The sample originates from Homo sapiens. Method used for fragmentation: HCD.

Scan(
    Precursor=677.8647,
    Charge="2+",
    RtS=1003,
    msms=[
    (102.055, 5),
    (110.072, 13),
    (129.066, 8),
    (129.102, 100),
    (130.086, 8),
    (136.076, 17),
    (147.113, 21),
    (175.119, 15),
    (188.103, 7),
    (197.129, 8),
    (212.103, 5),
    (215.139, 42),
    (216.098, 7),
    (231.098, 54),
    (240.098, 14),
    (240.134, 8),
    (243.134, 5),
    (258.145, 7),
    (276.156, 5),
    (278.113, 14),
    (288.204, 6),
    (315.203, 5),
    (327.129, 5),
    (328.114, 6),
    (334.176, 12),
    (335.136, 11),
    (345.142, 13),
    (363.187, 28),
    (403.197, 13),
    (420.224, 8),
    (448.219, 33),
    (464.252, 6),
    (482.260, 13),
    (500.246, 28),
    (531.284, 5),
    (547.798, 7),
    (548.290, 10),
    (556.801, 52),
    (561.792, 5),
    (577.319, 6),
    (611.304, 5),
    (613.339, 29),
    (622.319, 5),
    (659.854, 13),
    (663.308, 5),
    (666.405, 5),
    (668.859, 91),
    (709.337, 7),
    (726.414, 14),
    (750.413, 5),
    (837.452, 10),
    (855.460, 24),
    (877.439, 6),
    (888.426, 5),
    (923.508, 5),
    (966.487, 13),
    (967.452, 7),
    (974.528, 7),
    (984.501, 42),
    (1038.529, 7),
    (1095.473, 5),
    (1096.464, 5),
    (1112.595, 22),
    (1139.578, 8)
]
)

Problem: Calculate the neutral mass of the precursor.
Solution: Using (m/z − 1.00728) × 2, the mass is 1353.715 Da.

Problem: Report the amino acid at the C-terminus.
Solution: Lysine, K.

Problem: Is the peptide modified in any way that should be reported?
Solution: No.

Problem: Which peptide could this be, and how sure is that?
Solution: EIKEELLHSEK (firm)

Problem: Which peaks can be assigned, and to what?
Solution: 102.055 -> a1, 110.072 -> immonium H, 129.102 -> y1-H2O, 130.086 -> y1-NH3, 147.113 -> y1, 215.139 -> a2, 243.134 -> b2, 258.145 -> y2-H2O, 276.156 -> y2, 363.187 -> y3, 482.260 -> b4-H2O, 500.246 -> y4, 531.284 -> b9-H2O++, 547.798 -> y9-H2O++, 548.290 -> y9-NH3++, 556.801 -> y9++, 611.304 -> b5-H2O, 668.859 -> precursor-H2O++, 726.414 -> y6, 837.452 -> y7-H2O, 855.460 -> y7, 966.487 -> y8-H2O, 974.528 -> b8-H2O, 984.501 -> y8, 1112.595 -> y9

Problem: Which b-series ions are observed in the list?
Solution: b2.

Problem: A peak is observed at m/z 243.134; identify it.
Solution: The peak at m/z 243.134 comes from b2, that is, the first 2 residues (EI), charge 1+.

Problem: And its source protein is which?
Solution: Probable ATP-dependent RNA helicase DDX56 (DDX56, Q9NY93), residues 449 to 459.